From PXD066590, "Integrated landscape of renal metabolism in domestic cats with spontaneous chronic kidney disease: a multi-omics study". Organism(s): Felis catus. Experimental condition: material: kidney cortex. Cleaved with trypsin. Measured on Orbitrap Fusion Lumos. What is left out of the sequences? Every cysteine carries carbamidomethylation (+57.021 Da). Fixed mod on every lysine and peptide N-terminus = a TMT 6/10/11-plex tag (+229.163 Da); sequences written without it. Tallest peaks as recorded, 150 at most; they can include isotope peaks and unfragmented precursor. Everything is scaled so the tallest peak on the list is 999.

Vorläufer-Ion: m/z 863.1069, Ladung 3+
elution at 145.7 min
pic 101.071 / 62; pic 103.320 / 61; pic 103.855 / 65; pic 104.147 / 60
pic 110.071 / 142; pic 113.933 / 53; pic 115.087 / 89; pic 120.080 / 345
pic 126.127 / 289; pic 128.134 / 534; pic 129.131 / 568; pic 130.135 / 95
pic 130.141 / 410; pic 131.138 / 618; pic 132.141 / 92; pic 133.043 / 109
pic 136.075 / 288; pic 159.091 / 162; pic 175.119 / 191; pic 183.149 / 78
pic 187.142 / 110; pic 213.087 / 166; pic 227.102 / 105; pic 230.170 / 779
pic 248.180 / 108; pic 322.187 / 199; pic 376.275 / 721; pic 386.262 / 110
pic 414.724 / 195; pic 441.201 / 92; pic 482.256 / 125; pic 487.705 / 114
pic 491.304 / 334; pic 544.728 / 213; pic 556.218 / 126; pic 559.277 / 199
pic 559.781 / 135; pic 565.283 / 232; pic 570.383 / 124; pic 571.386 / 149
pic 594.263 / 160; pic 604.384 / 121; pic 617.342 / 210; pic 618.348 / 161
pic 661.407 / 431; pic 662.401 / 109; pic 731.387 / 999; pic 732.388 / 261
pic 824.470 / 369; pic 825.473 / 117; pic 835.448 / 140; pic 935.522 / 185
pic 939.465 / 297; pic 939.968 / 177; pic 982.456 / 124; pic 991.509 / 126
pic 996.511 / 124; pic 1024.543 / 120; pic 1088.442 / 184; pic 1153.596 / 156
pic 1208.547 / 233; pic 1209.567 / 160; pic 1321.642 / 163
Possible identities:
* SGSGVNPYCGLIEEAYGLDK: confident
Modified residues: only the fixed ones
Elemental formula: C108[13C]8H181N25[15N]2O37S
Precursor mass error: -2.0 ppm
Matched intensity: 60%
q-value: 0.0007
Source protein: Importin subunit alpha (KPNA6, A0ABI8AL38)
Location: 509-528
Species: Felis catus
Precursor neutral mass: 2586.299 Da
Order taken from the database: S1-V5, P7-Y8, C9-G10, E14-A15
Peak identities:
m/z 126.13: reporter
m/z 128.13: reporter
m/z 129.13: reporter
m/z 130.14: reporter
m/z 130.14: reporter
m/z 131.14: reporter
m/z 132.14: reporter isotope
m/z 133.04: imm(C(cam))
m/z 136.08: imm(Y)
m/z 230.17: whole tag
m/z 376.28: y1
m/z 491.30: y2
m/z 604.38: y3
m/z 617.34: b5
m/z 618.35: b5 isotope
m/z 661.41: y4
m/z 731.39: b6
m/z 732.39: b6 isotope
m/z 824.47: y5
m/z 825.47: y5 isotope
m/z 991.51: b8
m/z 1024.54: y7
m/z 1153.60: y8
m/z 1208.55: b10
m/z 1321.64: b11